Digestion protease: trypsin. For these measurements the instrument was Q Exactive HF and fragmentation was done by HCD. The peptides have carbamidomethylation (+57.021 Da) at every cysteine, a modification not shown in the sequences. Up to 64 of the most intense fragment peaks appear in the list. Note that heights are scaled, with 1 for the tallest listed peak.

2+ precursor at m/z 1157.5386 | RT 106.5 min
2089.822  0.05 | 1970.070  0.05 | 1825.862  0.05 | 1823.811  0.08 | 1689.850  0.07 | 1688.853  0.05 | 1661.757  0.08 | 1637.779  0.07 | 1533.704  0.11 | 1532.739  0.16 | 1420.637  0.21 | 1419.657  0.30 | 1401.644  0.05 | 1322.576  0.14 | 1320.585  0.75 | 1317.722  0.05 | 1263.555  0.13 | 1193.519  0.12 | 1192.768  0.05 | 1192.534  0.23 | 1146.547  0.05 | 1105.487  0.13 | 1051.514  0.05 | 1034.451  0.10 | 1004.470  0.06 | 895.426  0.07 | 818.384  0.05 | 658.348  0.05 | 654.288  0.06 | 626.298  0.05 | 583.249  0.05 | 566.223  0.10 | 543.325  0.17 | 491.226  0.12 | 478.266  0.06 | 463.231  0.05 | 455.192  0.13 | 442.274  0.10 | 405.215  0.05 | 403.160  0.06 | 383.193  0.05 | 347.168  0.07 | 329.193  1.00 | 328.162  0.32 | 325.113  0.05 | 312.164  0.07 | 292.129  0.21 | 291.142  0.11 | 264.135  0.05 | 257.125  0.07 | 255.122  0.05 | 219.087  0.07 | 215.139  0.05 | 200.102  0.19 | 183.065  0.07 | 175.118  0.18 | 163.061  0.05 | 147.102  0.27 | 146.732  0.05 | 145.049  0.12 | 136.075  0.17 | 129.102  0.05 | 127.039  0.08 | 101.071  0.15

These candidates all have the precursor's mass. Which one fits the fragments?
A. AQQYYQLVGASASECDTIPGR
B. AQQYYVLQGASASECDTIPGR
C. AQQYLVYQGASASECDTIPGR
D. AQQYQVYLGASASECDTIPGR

Option: A; peptide: AQQYYQLVGASASECDTIPGR.

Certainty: 90%
Labelled peaks:
101.071: imm(Q)
136.075: imm(Y)
175.118: y(1)
200.102: b(2)
215.139: internal-TI
257.125: internal-QQ
264.135: internal-QY-CO
292.129: internal-QY
312.164: y(3)-NH3
328.162: b(3)
329.193: y(3)
405.215: internal-YQL
442.274: y(4)
455.192: internal-QYY
463.231: a(4)
491.226: b(4)
543.325: y(5)
583.249: internal-QQYY
654.288: b(5)
658.348: y(6)
818.384: y(7)
895.426: b(7)
1034.451: y(9)
1051.514: b(9)
1105.487: y(10)
1192.534: y(11)
1263.555: y(12)
1320.585: y(13)
1401.644: y(14)-H2O
1419.657: y(14)
1532.739: y(15)